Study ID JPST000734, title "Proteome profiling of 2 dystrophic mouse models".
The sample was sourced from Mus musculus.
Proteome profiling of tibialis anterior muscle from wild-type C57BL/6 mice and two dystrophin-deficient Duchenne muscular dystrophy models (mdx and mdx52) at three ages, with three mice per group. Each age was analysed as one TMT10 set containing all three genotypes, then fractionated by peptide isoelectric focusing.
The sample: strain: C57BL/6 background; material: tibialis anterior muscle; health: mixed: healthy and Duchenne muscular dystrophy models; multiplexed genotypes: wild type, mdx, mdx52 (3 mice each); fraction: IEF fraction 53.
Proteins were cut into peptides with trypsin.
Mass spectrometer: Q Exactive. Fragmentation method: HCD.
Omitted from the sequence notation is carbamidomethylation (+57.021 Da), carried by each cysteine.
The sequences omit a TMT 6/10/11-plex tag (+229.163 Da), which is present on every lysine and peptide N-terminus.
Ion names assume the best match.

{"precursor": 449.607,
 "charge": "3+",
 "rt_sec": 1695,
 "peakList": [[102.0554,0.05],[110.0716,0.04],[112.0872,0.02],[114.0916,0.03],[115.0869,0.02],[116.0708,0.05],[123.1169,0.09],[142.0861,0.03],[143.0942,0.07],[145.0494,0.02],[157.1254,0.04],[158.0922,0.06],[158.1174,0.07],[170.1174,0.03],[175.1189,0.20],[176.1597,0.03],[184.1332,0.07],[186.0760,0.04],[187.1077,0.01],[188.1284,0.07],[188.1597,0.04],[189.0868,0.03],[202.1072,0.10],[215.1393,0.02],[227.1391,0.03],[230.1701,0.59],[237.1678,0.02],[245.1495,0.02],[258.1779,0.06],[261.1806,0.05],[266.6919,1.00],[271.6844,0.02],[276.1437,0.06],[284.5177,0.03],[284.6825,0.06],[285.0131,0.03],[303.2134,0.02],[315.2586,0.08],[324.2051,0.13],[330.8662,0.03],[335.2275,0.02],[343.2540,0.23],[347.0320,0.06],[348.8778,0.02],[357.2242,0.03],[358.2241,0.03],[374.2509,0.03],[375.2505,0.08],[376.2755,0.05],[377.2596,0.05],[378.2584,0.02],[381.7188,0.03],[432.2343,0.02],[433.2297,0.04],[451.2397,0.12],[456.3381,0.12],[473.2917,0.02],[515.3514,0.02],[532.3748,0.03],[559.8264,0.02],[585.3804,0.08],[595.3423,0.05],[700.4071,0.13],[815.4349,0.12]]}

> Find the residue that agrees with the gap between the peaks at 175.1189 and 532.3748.
The separation is 357.2559, consistent with lysine (K) with a TMT 6/10/11-plex tag at residue mass 357.2579.

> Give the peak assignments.
175.1189 is y1; 532.3748 is y2; 266.6919 is y2 2+; 324.2051 is y3 2+; 381.7188 is y4 2+; 343.2540 is b1; 456.3381 is b2; 585.3804 is b3; 700.4071 is b4; 815.4349 is b5; 158.0922 is y1-NH3; 515.3514 is y2-NH3; 258.1779 is y2-NH3 2+; 315.2586 is a1; 473.2917 is internal DK; 102.0554 is E immonium; 112.0872 is R-NH3 immonium; 230.1701 is cleaved tag

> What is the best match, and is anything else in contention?
LLEDDKR
Estimated confidence: 99%

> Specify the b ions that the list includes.
b1, b2, b3, b4 and b5.

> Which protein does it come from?
SH3 domain-binding protein 5 (Sh3bp5, Q9Z131), residues 146 to 152; number of other genes with the same peptide: 1.